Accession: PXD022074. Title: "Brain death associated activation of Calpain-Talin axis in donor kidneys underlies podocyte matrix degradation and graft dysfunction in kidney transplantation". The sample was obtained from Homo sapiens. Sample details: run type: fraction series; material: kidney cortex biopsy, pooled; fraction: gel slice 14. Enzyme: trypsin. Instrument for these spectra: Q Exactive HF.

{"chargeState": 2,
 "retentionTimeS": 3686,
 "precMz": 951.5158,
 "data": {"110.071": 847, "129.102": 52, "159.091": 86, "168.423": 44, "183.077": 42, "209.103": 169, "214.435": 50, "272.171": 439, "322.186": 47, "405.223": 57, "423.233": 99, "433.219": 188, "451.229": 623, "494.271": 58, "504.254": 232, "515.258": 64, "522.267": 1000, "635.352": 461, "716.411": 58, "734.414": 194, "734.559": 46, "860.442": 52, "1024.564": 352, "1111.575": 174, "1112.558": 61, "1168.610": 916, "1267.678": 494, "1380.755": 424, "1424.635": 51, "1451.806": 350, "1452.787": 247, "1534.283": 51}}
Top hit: [+42.0106]-ASLHALVGSPIIWGGEPR
Chance of being right: 40%
Measured neutral mass: 1901.017 Da
Assigned peaks: [(522.267, "b(5)"), (1168.610, "y(11)"), (110.071, "imm(H)"), (451.229, "b(4)"), (1267.678, "y(12)"), (635.352, "b(6)"), (272.171, "y(2)"), (1380.755, "y(13)"), (1024.564, "y(9)"), (1451.806, "y(14)"), (504.254, "b(5)-H2O"), (734.414, "b(7)"), (433.219, "b(4)-H2O"), (1111.575, "y(10)"), (209.103, "int. HA"), (423.233, "a(4)"), (159.091, "imm(W)"), (515.258, "y(5)"), (716.411, "b(7)-H2O"), (494.271, "a(5)"), (322.186, "int. LHA"), (183.077, "b(2)-H2O")]